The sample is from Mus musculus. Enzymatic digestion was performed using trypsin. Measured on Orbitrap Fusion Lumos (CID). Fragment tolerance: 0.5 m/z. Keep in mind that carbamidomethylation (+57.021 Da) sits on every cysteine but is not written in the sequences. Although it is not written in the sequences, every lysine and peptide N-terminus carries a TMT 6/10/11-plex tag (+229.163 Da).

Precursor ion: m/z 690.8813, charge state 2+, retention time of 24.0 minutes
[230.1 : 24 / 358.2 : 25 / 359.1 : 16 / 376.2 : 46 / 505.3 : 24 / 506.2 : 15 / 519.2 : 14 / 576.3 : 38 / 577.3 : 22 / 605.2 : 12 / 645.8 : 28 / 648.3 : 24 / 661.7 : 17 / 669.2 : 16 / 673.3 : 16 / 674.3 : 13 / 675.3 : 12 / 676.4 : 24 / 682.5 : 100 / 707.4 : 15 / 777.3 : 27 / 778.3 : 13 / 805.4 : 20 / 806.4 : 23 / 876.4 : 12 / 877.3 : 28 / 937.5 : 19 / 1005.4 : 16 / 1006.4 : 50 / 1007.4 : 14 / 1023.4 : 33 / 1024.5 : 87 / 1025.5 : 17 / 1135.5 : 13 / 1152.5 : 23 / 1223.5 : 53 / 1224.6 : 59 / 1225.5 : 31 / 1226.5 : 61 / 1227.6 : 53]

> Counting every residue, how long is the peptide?
A total of 8 residues.

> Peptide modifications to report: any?
No.

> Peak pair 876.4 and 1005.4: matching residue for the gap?
A difference of 129.0 is observed; it matches glutamate (E), residue mass 129.0.

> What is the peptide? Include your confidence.
QSCTVAEK (99%)

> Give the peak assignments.
mz,ion
376.2,y1
505.3,y2
576.3,y3
1023.4,y7
358.2,b1
605.2,b3
805.4,b5
876.4,b6
1005.4,b7
777.3,a5

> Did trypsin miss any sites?
Count: 0.

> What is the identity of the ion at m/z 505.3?
Ion: y2. m/z: 505.3. Corresponds to the last 2 residues (EK), charge 1+.

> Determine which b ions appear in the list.
b1, b3, b5, b6 and b7.